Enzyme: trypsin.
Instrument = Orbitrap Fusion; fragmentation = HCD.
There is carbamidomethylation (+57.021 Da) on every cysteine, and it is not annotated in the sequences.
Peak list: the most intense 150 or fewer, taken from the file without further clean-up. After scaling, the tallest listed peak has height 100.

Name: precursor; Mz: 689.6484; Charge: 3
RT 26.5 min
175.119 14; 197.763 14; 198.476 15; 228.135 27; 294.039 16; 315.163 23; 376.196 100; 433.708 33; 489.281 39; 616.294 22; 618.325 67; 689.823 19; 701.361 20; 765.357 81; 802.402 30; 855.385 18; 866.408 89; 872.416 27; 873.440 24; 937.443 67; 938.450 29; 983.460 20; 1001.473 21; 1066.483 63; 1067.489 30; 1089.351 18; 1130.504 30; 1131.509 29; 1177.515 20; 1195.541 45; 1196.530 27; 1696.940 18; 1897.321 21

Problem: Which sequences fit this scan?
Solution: INSATEQQEEATM(+15.99)EISNR
Probability correct: 0.99

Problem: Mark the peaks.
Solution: 376.196 (y3+) | 866.408 (y7+) | 765.357 (y6+) | 937.443 (y8+) | 618.325 (y5+) | 1066.483 (y9+) | 1195.541 (y10+) | 489.281 (y4+) | 433.708 (y7++) | 1067.489 (y9+ 13C) | 1130.504 (b10+) | 1131.509 (b10+ 13C) | 938.450 (y8+ 13C) | 228.135 (b2+) | 872.416 (b8+) | 315.163 (b3+) | 616.294 (b6+) | 1001.473 (b9+) | 983.460 (b9-H2O+) | 1177.515 (y10-H2O+) | 701.361 (y6-CH4SO+) | 855.385 (b8-NH3+) | 175.119 (y1+)

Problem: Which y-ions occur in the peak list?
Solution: y1, y3, y4, y5, y6, y7, y8, y9 and y10.